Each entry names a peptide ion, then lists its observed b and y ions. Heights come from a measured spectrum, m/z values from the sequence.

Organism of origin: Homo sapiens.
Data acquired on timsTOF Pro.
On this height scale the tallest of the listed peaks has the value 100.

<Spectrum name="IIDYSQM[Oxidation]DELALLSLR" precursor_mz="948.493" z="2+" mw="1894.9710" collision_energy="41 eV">
<data>
<pt MZ="342.202" i="96" label="b3"/>
<pt MZ="375.235" i="68" label="y3"/>
<pt MZ="488.319" i="100" label="y4"/>
<pt MZ="505.266" i="89" label="b4"/>
<pt MZ="592.298" i="14" label="b5"/>
<pt MZ="672.440" i="65" label="y6"/>
<pt MZ="720.356" i="39" label="b6"/>
<pt MZ="867.392" i="86" label="b7"/>
<pt MZ="914.567" i="96" label="y8"/>
<pt MZ="1176.629" i="30" label="y10"/>
<pt MZ="1224.545" i="17" label="b10"/>
<pt MZ="1408.667" i="52" label="b12"/>
</data>
</Spectrum>

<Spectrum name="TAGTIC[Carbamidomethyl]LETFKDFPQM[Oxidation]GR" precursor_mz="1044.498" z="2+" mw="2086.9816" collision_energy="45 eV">
<data>
<pt MZ="444.245" i="81" label="b5"/>
<pt MZ="604.276" i="49" label="b6"/>
<pt MZ="604.287" i="63" label="y5"/>
<pt MZ="717.360" i="48" label="b7"/>
<pt MZ="751.356" i="73" label="y6"/>
<pt MZ="846.403" i="34" label="b8"/>
<pt MZ="866.383" i="86" label="y7"/>
<pt MZ="947.450" i="64" label="b9"/>
<pt MZ="994.477" i="34" label="y8"/>
<pt MZ="1242.594" i="30" label="y10"/>
<pt MZ="1644.751" i="100" label="y13"/>
</data>
</Spectrum>

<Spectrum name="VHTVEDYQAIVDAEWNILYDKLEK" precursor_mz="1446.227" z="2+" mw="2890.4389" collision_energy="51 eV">
<data>
<pt MZ="517.334" i="23" label="y4"/>
<pt MZ="681.320" i="93" label="b6"/>
<pt MZ="908.509" i="100" label="y7"/>
<pt MZ="972.442" i="95" label="b8"/>
<pt MZ="1321.715" i="25" label="y10"/>
<pt MZ="1370.659" i="45" label="b12"/>
<pt MZ="1636.822" i="93" label="y13"/>
</data>
</Spectrum>

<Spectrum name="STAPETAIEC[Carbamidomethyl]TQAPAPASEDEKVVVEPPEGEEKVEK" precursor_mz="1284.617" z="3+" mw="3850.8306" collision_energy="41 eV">
<data>
<pt MZ="503.319" i="79" label="y4"/>
<pt MZ="587.267" i="100" label="b6"/>
<pt MZ="658.304" i="68" label="b7"/>
<pt MZ="771.388" i="77" label="b8"/>
<pt MZ="818.425" i="45" label="y7"/>
<pt MZ="900.431" i="17" label="b9"/>
<pt MZ="912.983" i="100" label="y16++"/>
<pt MZ="1162.579" i="98" label="y21++"/>
<pt MZ="1270.616" i="83" label="y11"/>
<pt MZ="1289.568" i="21" label="b12"/>
<pt MZ="1291.618" i="65" label="b25++"/>
<pt MZ="1356.139" i="70" label="b26++"/>
</data>
</Spectrum>

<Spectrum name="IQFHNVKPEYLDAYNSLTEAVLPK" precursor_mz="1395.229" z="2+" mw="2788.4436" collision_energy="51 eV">
<data>
<pt MZ="389.218" i="100" label="b3"/>
<pt MZ="526.277" i="77" label="b4"/>
<pt MZ="640.320" i="64" label="b5"/>
<pt MZ="656.398" i="24" label="y6"/>
<pt MZ="739.389" i="69" label="b6"/>
<pt MZ="757.445" i="64" label="y7"/>
<pt MZ="867.484" i="51" label="b7"/>
<pt MZ="957.562" i="22" label="y9"/>
</data>
</Spectrum>

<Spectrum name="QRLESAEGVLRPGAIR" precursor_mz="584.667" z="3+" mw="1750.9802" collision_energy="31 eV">
<data>
<pt MZ="285.167" i="55" label="b2"/>
<pt MZ="407.706" i="43" label="b7++"/>
<pt MZ="436.217" i="42" label="b8++"/>
<pt MZ="469.798" i="60" label="y9++"/>
<pt MZ="513.314" i="100" label="y5"/>
<pt MZ="527.294" i="35" label="b4"/>
<pt MZ="569.838" i="62" label="y11++"/>
<pt MZ="613.354" i="52" label="y12++"/>
<pt MZ="614.326" i="23" label="b5"/>
<pt MZ="620.344" i="37" label="b11++"/>
<pt MZ="677.875" i="53" label="y13++"/>
<pt MZ="685.363" i="29" label="b6"/>
<pt MZ="732.900" i="30" label="b14++"/>
<pt MZ="734.418" i="45" label="y14++"/>
<pt MZ="789.442" i="45" label="b15++"/>
<pt MZ="814.405" i="24" label="b7"/>
<pt MZ="871.427" i="44" label="b8"/>
<pt MZ="970.495" i="29" label="b9"/>
<pt MZ="1083.579" i="42" label="b10"/>
</data>
</Spectrum>

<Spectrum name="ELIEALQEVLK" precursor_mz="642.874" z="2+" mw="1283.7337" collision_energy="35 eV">
<data>
<pt MZ="243.134" i="96" label="b2"/>
<pt MZ="260.197" i="57" label="y2"/>
<pt MZ="356.218" i="53" label="b3"/>
<pt MZ="359.265" i="85" label="y3"/>
<pt MZ="488.308" i="45" label="y4"/>
<pt MZ="556.298" i="32" label="b5"/>
<pt MZ="616.366" i="100" label="y5"/>
<pt MZ="669.382" i="20" label="b6"/>
<pt MZ="729.451" i="38" label="y6"/>
<pt MZ="800.488" i="6" label="y7"/>
<pt MZ="926.483" i="35" label="b8"/>
<pt MZ="929.530" i="77" label="y8"/>
<pt MZ="1042.614" i="22" label="y9"/>
<pt MZ="1138.635" i="37" label="b10"/>
</data>
</Spectrum>

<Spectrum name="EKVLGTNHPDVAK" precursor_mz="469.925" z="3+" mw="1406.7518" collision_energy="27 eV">
<data>
<pt MZ="218.150" i="100" label="y2"/>
<pt MZ="317.218" i="68" label="y3"/>
<pt MZ="357.213" i="33" label="b3"/>
<pt MZ="432.245" i="78" label="y4"/>
<pt MZ="441.227" i="56" label="y8++"/>
<pt MZ="469.738" i="22" label="y9++"/>
<pt MZ="488.764" i="67" label="b9++"/>
<pt MZ="527.319" i="52" label="b5"/>
<pt MZ="546.278" i="73" label="b10++"/>
<pt MZ="595.812" i="79" label="b11++"/>
<pt MZ="976.521" i="8" label="b9"/>
<pt MZ="1091.548" i="59" label="b10"/>
</data>
</Spectrum>

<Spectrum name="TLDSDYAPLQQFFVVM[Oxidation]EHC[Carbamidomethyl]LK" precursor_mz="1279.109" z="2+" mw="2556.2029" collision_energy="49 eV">
<data>
<pt MZ="420.228" i="61" label="y3"/>
<pt MZ="532.225" i="79" label="b5"/>
<pt MZ="557.286" i="42" label="y4"/>
<pt MZ="695.288" i="79" label="b6"/>
<pt MZ="766.325" i="100" label="b7"/>
<pt MZ="932.433" i="68" label="y7"/>
<pt MZ="976.462" i="39" label="b9"/>
<pt MZ="1031.501" i="14" label="y8"/>
<pt MZ="1178.570" i="56" label="y9"/>
<pt MZ="1526.716" i="38" label="b13"/>
</data>
</Spectrum>

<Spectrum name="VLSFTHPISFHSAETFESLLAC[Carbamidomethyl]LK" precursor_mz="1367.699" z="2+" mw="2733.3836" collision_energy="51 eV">
<data>
<pt MZ="420.228" i="30" label="y3"/>
<pt MZ="491.265" i="100" label="y4"/>
<pt MZ="604.349" i="11" label="y5"/>
<pt MZ="685.367" i="49" label="b6"/>
<pt MZ="717.433" i="11" label="y6"/>
<pt MZ="982.536" i="50" label="b9"/>
<pt MZ="1080.576" i="38" label="y9"/>
<pt MZ="1129.604" i="30" label="b10"/>
<pt MZ="1424.732" i="53" label="b13"/>
<pt MZ="1553.775" i="11" label="b14"/>
</data>
</Spectrum>

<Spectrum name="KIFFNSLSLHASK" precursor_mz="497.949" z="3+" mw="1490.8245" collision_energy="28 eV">
<data>
<pt MZ="278.166" i="93" label="y5++"/>
<pt MZ="389.255" i="47" label="b3"/>
<pt MZ="442.241" i="63" label="y4"/>
<pt MZ="552.296" i="40" label="y10++"/>
<pt MZ="555.325" i="28" label="y5"/>
<pt MZ="625.830" i="57" label="y11++"/>
<pt MZ="642.357" i="100" label="y6"/>
<pt MZ="650.366" i="19" label="b5"/>
<pt MZ="682.372" i="71" label="y12++"/>
<pt MZ="737.398" i="19" label="b6"/>
<pt MZ="755.441" i="20" label="y7"/>
<pt MZ="842.473" i="11" label="y8"/>
<pt MZ="956.516" i="25" label="y9"/>
</data>
</Spectrum>

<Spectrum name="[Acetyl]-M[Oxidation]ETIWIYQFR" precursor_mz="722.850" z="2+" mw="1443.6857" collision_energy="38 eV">
<data>
<pt MZ="319.096" i="35" label="b2"/>
<pt MZ="322.187" i="34" label="y2"/>
<pt MZ="420.144" i="77" label="b3"/>
<pt MZ="450.246" i="100" label="y3"/>
<pt MZ="533.228" i="52" label="b4"/>
<pt MZ="613.309" i="69" label="y4"/>
<pt MZ="719.307" i="22" label="b5"/>
<pt MZ="726.393" i="32" label="y5"/>
<pt MZ="912.473" i="98" label="y6"/>
<pt MZ="1025.557" i="43" label="y7"/>
<pt MZ="1126.604" i="23" label="y8"/>
<pt MZ="1255.647" i="15" label="y9"/>
</data>
</Spectrum>

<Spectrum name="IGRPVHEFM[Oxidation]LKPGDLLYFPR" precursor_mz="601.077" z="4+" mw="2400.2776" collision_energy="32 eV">
<data>
<pt MZ="272.172" i="85" label="y2"/>
<pt MZ="395.222" i="80" label="b7++"/>
<pt MZ="523.335" i="51" label="b5"/>
<pt MZ="542.274" i="58" label="b9++"/>
<pt MZ="582.303" i="85" label="y4"/>
<pt MZ="598.816" i="79" label="b10++"/>
<pt MZ="660.394" i="100" label="b6"/>
<pt MZ="695.388" i="45" label="y5"/>
<pt MZ="789.437" i="31" label="b7"/>
<pt MZ="808.472" i="56" label="y6"/>
<pt MZ="923.499" i="34" label="y7"/>
<pt MZ="980.520" i="58" label="y8"/>
<pt MZ="1077.573" i="36" label="y9"/>
</data>
</Spectrum>

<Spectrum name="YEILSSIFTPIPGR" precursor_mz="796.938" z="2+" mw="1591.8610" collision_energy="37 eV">
<data>
<pt MZ="293.113" i="100" label="b2"/>
<pt MZ="329.193" i="61" label="y3"/>
<pt MZ="406.197" i="44" label="b3"/>
<pt MZ="442.277" i="22" label="y4"/>
<pt MZ="519.281" i="26" label="b4"/>
<pt MZ="539.330" i="36" label="y5"/>
<pt MZ="606.313" i="45" label="b5"/>
<pt MZ="640.378" i="48" label="y6"/>
<pt MZ="693.345" i="27" label="b6"/>
<pt MZ="787.446" i="52" label="y7"/>
<pt MZ="900.530" i="40" label="y8"/>
<pt MZ="987.562" i="41" label="y9"/>
<pt MZ="1054.546" i="29" label="b9"/>
<pt MZ="1074.594" i="45" label="y10"/>
<pt MZ="1151.598" i="26" label="b10"/>
<pt MZ="1187.678" i="29" label="y11"/>
</data>
</Spectrum>